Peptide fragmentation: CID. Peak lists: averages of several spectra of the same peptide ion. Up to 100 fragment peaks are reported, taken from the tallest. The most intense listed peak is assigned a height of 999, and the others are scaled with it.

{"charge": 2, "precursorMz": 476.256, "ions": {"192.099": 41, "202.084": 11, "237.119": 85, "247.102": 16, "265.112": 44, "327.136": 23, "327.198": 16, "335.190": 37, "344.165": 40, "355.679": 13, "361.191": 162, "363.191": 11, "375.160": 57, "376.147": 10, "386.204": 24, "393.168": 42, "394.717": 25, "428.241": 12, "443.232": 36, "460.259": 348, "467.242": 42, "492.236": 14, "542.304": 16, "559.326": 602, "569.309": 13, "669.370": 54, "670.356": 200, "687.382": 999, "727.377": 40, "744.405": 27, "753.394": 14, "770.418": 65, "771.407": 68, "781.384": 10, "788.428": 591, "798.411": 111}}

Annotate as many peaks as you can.
a2 at 237.119, b2-H2O at 247.102, b2 at 265.112, int. QVV at 327.198, y2-NH3 at 344.165, y2 at 361.191, b3-H2O at 375.160, b3-NH3 at 376.147, y6-NH3++ at 386.204, b3 at 393.168, y6++ at 394.717, int. TQVV at 428.241, y3-NH3 at 443.232, y3 at 460.259, p-H2O++ at 467.242, b4 at 492.236, y4-NH3 at 542.304, y4 at 559.326, y5-NH3 at 670.356, y5 at 687.382, y6-H2O at 770.418, y6-NH3 at 771.407, y6 at 788.428

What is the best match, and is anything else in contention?
YTQVVWR
Confidence: 99%

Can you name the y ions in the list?
y2, y3, y4, y5 and y6.

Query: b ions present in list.
b2, b3 and b4.

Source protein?
Pathogenesis-related protein PRMS (PRMS, Q00008), residues 125 to 131.